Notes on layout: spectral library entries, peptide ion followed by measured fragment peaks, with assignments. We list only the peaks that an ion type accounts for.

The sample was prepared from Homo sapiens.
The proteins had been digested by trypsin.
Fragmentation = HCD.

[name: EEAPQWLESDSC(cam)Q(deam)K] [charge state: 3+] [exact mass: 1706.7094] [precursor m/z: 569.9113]
    Peak m/z       I(rel)        label
======================================
     129.103         0.29       y1-H2O
     130.087         0.15       y1-NH3
     147.113         0.22           y1
     159.092         0.96        Imm-W
     198.125         0.11 internal PQ-CO
     226.119         1.00  internal PQ
     231.097         0.14           a2
     241.082         0.23       b2-H2O
     258.145         0.25       y2-H2O
     259.092         0.13           b2
     312.120         0.18       b3-H2O
     412.200         0.26 internal PQW
     426.198         0.11 internal EAPQ
     436.188         0.15           y3
     523.219         0.44           y4
     555.241         0.24           b5
     638.247         0.17           y5
     723.306         0.21       b6-H2O
     725.277         0.58           y6
     741.322         0.33           b6
     836.307         0.28       y7-H2O
     854.317         0.73           y7
     967.408         0.21           y8
Posterior probability: 99%

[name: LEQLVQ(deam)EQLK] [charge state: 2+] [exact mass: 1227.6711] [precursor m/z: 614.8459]
    Peak m/z       I(rel)        label
======================================
     129.103         0.11       y1-H2O
     130.087         0.15       y1-NH3
     147.113         0.19           y1
     214.155         0.15 internal QL-CO
     215.140         1.00           a2
     229.119         0.13 internal VQ(deam)
     240.098         0.30 internal EQ-H2O
     242.150         0.11  internal QL
     243.135         0.74           b2
     258.109         0.25  internal EQ
     260.198         0.20           y2
     341.219         0.09 internal QLV
     353.182         0.26       b3-H2O
     369.142         0.23 internal Q(deam)EQ-H2O
     370.245         0.13       y3-H2O
     371.193         0.66           b3
     371.233         0.13       y3-NH3
     387.151         0.12 internal Q(deam)EQ
     388.257         0.15           y3
     484.280         0.11           b4
     484.777         0.58   y8-H2O(2+)
     499.289         0.17       y4-H2O
     517.300         0.40           y4
     628.335         0.24       y5-H2O
     646.343         0.85           y5
     745.411         0.90           y6
     858.496         0.66           y7
     968.550         0.13       y8-H2O
     969.531         0.35       y8-NH3
     986.548         0.28           y8
Posterior probability: 99%

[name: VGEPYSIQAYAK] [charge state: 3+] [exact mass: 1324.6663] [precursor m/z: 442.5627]
    Peak m/z       I(rel)        label
======================================
     129.102         0.11           a2
     130.086         0.06       y1-NH3
     136.076         0.39        Imm-Y
     147.113         0.13           y1
     157.097         0.10           b2
     218.150         0.17           y2
     227.103         0.10  internal EP
     233.128         0.20 internal PY-CO
     261.124         0.15  internal PY
     284.124         0.11 internal GEP
     286.140         0.10           b3
     290.658         0.08       y5(2+)
     330.144         0.12 internal PYS-H2O
     347.201         0.08       y6(2+)
     348.156         0.08 internal PYS
     363.166         0.06 internal QAY
     381.214         0.21           y3
     383.192         0.13           b4
     452.251         0.56           y4
     511.771         0.08   y9-H2O(2+)
     520.775         0.16       y9(2+)
     546.256         0.17           b5
     563.284         0.46       y5-NH3
     580.309         1.00           y5
     615.277         0.39       b6-H2O
     633.288         0.45           b6
     693.394         0.19           y6
     780.423         0.20           y7
Posterior probability: 99%